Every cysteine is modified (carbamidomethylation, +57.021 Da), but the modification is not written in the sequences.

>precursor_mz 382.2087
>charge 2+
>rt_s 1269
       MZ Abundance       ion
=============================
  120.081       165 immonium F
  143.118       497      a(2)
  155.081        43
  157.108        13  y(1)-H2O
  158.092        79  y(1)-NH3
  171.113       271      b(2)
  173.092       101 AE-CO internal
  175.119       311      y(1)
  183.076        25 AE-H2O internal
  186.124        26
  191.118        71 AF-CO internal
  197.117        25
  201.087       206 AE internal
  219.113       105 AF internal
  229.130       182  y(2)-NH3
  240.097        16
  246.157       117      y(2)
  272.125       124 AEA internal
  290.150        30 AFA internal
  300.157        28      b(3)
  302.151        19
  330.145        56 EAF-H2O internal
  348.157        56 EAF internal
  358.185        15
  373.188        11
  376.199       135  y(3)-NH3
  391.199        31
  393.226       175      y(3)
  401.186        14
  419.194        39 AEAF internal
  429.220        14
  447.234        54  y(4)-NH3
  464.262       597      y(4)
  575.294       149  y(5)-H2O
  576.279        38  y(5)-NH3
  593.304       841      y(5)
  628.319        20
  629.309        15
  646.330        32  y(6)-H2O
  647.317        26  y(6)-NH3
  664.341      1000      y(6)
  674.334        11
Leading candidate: VAEAFAR (secure, 99%)
Modified residues: none | Formula: C34H54N10O10 | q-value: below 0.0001

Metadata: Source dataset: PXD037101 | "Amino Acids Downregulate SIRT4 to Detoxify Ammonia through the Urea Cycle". organism=Mus musculus. The study asks how amino acids regulate ammonia removal and shows that SIRT4 removes lysine carbamylation from ornithine transcarbamylase (OTC K307) to inactivate it. These two runs are carbamyl-lysine-enriched peptide analyses of mouse liver, used to screen for carbamylated proteins. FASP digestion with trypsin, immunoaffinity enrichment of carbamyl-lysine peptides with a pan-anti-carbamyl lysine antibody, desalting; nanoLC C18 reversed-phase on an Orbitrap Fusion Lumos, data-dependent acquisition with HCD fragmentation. Sample details: material: liver; extract: carbamyl-lysine peptide immunoenrichment. The proteins underwent trypsin digestion. Acquired on Orbitrap Fusion Lumos with HCD.